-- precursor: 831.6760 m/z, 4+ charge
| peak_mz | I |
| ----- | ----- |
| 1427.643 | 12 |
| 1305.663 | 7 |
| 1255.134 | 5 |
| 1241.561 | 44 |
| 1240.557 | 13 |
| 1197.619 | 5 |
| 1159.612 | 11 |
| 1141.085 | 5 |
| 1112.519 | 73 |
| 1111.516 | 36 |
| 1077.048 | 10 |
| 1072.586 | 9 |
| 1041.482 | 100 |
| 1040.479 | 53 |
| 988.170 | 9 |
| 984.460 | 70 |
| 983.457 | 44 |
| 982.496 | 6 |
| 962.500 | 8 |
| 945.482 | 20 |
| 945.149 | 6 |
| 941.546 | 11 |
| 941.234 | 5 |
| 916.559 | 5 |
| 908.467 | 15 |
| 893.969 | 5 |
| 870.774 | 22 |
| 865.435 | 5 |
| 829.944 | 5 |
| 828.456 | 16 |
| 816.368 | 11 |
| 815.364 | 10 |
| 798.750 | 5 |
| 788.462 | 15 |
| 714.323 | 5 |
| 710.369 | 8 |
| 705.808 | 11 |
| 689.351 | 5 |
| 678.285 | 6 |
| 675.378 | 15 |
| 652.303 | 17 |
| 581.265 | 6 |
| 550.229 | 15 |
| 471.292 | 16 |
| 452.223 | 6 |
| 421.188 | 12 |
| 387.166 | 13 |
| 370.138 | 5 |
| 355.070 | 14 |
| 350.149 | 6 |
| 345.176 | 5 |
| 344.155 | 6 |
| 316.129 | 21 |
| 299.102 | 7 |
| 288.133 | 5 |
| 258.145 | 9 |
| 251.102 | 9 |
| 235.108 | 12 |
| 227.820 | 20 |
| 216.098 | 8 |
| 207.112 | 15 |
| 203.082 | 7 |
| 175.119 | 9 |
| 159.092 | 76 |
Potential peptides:
* SGLSQQITDLQTQHEGLQGEEQKLTLASQR [0.90]
Monoisotopic mass: 3322.6753 Da; Precursor mass error: -0.1 ppm; Cleavages seen: 14 of 29; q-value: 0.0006; Measured neutral mass: 3322.675 Da
Assigned peaks: 175.119: y1, 258.145: b3, 345.176: b4, 675.378: y6, 788.462: y7, 798.750: y21^3, 870.774: y23^3, 893.969: y16^2, 908.467: y24^3, 916.559: y8, 962.500: y17^2, 1077.048: y19^2, 1141.085: y20^2, 1197.619: y21^2, 1255.134: y22^2, 1305.663: y23^2
Another precursor seems to contribute: AYWEAGPAYAEYNR, charge 2, m/z 830.87; its peaks: 235.108: b2, 421.188: b3, 452.223: y3, 550.229: b4, 581.265: y4, 652.303: y5, 678.285: b6, 815.364: y6, 983.457: y8, 1040.479: y9, 1111.516: y10, 1240.557: y11

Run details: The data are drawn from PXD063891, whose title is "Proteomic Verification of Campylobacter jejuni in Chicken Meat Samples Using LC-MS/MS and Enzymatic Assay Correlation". Proteolysis: trypsin. Spectra were acquired on Orbitrap Exploris 240.